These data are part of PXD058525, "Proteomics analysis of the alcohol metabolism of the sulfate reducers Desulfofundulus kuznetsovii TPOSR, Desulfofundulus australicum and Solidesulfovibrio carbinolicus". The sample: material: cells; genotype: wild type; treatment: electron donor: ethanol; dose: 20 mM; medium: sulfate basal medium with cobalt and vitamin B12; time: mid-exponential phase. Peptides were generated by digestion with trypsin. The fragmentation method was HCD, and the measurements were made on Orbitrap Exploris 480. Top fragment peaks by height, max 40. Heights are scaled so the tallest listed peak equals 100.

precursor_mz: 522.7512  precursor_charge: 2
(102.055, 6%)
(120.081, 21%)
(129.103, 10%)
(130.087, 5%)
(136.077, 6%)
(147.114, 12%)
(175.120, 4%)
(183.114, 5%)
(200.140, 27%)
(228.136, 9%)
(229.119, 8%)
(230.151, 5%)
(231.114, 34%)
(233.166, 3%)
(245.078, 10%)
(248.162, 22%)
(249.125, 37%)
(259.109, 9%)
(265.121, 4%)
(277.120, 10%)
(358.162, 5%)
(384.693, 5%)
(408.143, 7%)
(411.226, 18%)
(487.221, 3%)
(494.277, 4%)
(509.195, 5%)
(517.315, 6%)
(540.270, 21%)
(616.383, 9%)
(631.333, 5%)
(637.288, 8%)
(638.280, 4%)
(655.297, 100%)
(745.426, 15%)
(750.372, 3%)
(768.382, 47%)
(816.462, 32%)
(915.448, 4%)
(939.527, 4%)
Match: EFIDEYTK [0.99]
Mods: none; Formula: C48H69N9O17; Calculated mass: 1043.4811 Da; Backbone bonds with an ion: 7 of 7; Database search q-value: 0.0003; Measured neutral mass: 1043.488 Da; Order taken from the database: none
Peak annotations:
(102.055, 6%) a1
(120.081, 21%) F immonium
(129.103, 10%) y1-H2O
(130.087, 5%) y1-NH3
(136.077, 6%) Y immonium
(147.114, 12%) y1
(175.120, 4%) none
(183.114, 5%) none
(200.140, 27%) none
(228.136, 9%) none
(229.119, 8%) internal ID
(230.151, 5%) y2-H2O
(231.114, 34%) none
(233.166, 3%) none
(245.078, 10%) internal DE
(248.162, 22%) y2
(249.125, 37%) a2
(259.109, 9%) b2-H2O
(265.121, 4%) internal YT
(277.120, 10%) b2
(358.162, 5%) internal IDE
(384.693, 5%) y6^2
(408.143, 7%) internal DEY
(411.226, 18%) y3
(487.221, 3%) b4-H2O
(494.277, 4%) none
(509.195, 5%) internal DEYT
(517.315, 6%) none
(540.270, 21%) y4
(616.383, 9%) none
(631.333, 5%) none
(637.288, 8%) y5-H2O
(638.280, 4%) none
(655.297, 100%) y5
(745.426, 15%) none
(750.372, 3%) y6-H2O
(768.382, 47%) y6
(816.462, 32%) none
(915.448, 4%) y7
(939.527, 4%) none